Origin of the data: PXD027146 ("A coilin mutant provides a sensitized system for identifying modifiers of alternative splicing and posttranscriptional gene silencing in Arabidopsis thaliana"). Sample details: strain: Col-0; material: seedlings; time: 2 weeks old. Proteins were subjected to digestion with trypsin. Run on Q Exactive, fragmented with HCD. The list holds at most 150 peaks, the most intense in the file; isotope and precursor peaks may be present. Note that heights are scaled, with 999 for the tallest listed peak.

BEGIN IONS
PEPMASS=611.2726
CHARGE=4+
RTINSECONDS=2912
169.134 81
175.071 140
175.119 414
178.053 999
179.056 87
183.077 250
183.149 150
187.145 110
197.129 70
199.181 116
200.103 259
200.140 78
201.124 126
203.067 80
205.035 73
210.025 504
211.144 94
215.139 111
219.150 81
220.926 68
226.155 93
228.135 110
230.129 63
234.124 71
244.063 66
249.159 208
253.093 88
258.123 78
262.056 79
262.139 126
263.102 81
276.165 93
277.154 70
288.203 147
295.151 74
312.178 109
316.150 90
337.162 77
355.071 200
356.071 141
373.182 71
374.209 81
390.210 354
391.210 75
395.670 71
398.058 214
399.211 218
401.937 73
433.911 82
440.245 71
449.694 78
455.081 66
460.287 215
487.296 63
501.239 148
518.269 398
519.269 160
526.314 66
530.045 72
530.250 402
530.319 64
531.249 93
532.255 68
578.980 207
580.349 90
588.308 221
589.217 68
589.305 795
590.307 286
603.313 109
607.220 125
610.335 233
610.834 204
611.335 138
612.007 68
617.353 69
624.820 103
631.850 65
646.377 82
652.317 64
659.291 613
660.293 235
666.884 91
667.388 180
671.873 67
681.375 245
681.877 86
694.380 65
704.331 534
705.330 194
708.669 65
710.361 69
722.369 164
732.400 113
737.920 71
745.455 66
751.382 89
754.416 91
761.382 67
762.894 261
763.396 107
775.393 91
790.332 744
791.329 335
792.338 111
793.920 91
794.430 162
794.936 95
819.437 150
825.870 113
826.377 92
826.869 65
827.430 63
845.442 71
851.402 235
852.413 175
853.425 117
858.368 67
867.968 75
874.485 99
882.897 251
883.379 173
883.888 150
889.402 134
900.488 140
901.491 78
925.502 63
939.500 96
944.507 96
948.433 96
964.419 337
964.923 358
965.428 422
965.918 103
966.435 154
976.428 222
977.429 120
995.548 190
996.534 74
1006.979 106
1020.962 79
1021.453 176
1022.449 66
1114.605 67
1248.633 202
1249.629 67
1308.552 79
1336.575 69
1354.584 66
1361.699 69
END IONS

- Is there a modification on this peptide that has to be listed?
  No modification to report.

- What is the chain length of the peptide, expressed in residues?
  Residues: 21.

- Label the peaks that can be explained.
    790.332 y6+
  659.291 y5+
  965.428 y16++ 2nd isotope
  175.119 y1+
  530.250 y4+
  964.923 y16++ isotope
  964.419 y16++
  791.329 y6+ isotope
  200.103 b2+
  882.897 y15++
  183.077 b2-NH3+
  660.293 y5+ isotope
  976.428 y8+
  399.211 y3+
  889.402 y7+
  977.429 y8+ isotope
  825.870 y14++
  792.338 y6+ 2nd isotope
  312.178 y2+
  531.249 y4+ isotope
  826.377 y14++ isotope
  316.150 internal SDL
  1308.552 y12+
  1020.962 y17++
  295.151 y2-NH3+
  395.670 y6++
  532.255 y4+ 2nd isotope

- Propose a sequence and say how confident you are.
  AQSDLYNWRGSGMSVMEMSHR
Chance of being right: 0.99
Probably mixed in: SSSGLRPSKTLFVINFDAQNTR/4 at m/z 610.32, with b2+ 175.071, y2+ 276.165, y3+ 390.210, y4+ 518.269, b6+ 588.308, y5+ 589.305, y6+ 704.331, y7+ 851.402, b9+ 900.488